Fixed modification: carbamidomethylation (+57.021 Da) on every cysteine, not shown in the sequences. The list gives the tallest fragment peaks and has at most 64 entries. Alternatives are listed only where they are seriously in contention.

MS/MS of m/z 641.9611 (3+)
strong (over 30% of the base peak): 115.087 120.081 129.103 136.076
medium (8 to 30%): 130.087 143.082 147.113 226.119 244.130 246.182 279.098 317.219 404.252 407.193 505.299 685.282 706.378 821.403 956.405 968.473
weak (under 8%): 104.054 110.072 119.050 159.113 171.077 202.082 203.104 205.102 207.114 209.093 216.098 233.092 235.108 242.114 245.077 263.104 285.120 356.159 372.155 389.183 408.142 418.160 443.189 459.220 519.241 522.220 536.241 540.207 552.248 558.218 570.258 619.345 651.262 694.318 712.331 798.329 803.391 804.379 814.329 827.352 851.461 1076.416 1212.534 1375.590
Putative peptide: AAYDKYDEFDSNTSAVK
Estimated confidence: confident, 99%
Formula: C84H122N20O32; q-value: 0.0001; From protein: Lipoprotein (HMPREF9195_01508, A0AA87NQS1); Observed mass: 1922.861 Da; Order not fixed by the main ion series: Y3-K5
Peak annotations: 115.087 = a2; 120.081 = immonium F; 129.103 = y1-H2O; 130.087 = y1-NH3; 136.076 = immonium Y; 143.082 = b2; 147.113 = y1; 159.113 = y3++; 202.082 = internal SN; 207.114 = internal AY-CO; 216.098 = internal NT; 235.108 = internal AY; 244.130 = internal DK; 245.077 = internal DE; 246.182 = y2; 263.104 = internal FD; 279.098 = internal YD; 317.219 = y3; 404.252 = y4; 407.193 = internal YDK; 408.142 = internal YDE; 418.160 = internal DSNT; 505.299 = y5; 522.220 = internal DKYD; 536.241 = internal KYDE; 552.248 = b9++; 570.258 = internal YDKY; 619.345 = y6; 694.318 = b6-H2O; 706.378 = y7; 712.331 = b6; 803.391 = y8-H2O; 804.379 = y8-NH3; 821.403 = y8; 827.352 = b7; 956.405 = b8; 968.473 = y9; 1212.534 = y11; 1375.590 = y12

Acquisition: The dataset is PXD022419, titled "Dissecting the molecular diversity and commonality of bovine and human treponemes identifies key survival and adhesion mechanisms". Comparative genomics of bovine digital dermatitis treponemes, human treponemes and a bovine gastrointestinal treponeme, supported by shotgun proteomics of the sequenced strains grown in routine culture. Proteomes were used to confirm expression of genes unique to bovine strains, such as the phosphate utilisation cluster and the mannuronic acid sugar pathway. Conditions of this sample: organism: Treponema sp. T19; material: cell pellet. Cleavage enzyme: trypsin. Mass spectrometer used: Q Exactive.